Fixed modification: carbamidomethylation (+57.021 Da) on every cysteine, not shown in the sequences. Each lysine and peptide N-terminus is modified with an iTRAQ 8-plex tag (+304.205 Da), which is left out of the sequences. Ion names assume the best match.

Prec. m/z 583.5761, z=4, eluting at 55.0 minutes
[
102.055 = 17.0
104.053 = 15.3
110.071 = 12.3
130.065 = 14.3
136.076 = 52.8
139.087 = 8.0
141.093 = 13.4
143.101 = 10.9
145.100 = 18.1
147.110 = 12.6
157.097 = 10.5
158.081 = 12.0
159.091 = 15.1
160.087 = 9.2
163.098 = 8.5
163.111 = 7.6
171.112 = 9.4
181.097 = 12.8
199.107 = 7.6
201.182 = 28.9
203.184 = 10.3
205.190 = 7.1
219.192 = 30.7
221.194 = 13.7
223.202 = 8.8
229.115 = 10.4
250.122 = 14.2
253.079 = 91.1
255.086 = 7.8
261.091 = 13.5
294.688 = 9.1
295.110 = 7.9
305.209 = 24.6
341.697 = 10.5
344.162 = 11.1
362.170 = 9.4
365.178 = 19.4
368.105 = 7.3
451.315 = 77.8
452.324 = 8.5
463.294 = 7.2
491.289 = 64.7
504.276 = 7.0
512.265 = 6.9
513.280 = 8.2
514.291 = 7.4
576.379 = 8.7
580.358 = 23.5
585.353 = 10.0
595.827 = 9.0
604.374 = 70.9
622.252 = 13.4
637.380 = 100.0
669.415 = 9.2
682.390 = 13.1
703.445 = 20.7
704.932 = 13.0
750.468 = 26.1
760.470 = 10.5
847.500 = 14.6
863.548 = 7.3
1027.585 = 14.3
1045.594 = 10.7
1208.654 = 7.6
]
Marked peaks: 102.055 [imm E], 104.053 [imm M], 136.076 [imm Y], 157.097 [int VG], 159.091 [imm W], 171.112 [int LG], 181.097 [int PT-H2O], 199.107 [int PT], 261.091 [int ME], 295.110 [int YM], 305.209 [whole tag], 344.162 [int PTY-H2O], 362.170 [int PTY], 451.315 [y1], 463.294 [a1], 491.289 [b1], 576.379 [a2], 580.358 [y2], 604.374 [b2], 622.252 [int PTYME], 637.380 [y3], 703.445 [b3], 750.468 [y4], 760.470 [b4], 847.500 [b5], 863.548 [y5], 1027.585 [b7-H2O], 1045.594 [b7], 1208.654 [b8]
First choice: WLVGSPTYMEILGEK (99%)
Formula: C94[13C]14H171N23[15N]2O29S
Precursor error: -2.3 ppm
Explained intensity: 58%
Cleavages seen: 12 of 14
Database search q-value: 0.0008
From protein: Leucine rich repeat only protein 3 (A0A2R3SJZ5)
Protein's organism: Penaeus vannamei
Neutral mass: 2330.275 Da
Order not shown by the fragments: P6-T7, M9-E10

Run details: Source organism: Penaeus vannamei. Recorded for this sample: material: hepatopancreas; treatment: white spot syndrome virus infection; time: 12 h post infection. Cleaved with trypsin. Instrument for these spectra: Q Exactive HF.